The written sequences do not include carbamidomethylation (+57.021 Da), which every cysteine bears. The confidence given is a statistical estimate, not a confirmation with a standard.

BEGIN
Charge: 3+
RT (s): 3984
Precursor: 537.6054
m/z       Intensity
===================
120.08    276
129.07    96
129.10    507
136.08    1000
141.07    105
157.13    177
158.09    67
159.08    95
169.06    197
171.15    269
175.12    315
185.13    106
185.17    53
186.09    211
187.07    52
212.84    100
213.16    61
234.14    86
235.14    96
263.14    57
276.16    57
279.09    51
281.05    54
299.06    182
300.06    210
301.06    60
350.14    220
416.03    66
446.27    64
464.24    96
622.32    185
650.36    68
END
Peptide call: ADYVLAIDQGTTSTR
Conf.: probable
Mods: none
Formula: C68H111N19O26
Calculated mass: 1609.7948 Da
Error: -0.2 ppm
Cleavages seen: 6 of 14
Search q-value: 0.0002
Matched peaks:
* 136.08 = imm Y
* 157.13 = int(LA-CO)
* 158.09 = y1-NH3
* 159.08 = a2
* 169.06 = b2-H2O
* 175.12 = y1
* 185.13 = int(LA)
* 186.09 = int(QG)
* 187.07 = b2
* 213.16 = int(VL)
* 235.14 = int(YV-CO)
* 263.14 = int(YV)
* 276.16 = y2
* 350.14 = b3
* 464.24 = y4
* 622.32 = y6

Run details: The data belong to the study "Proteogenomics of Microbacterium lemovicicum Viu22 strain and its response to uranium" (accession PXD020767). This one is from Microbacterium sp. LEw-1055. Conditions of this sample: strain: Viu22. The digesting enzyme was trypsin. The data come from Q Exactive HF.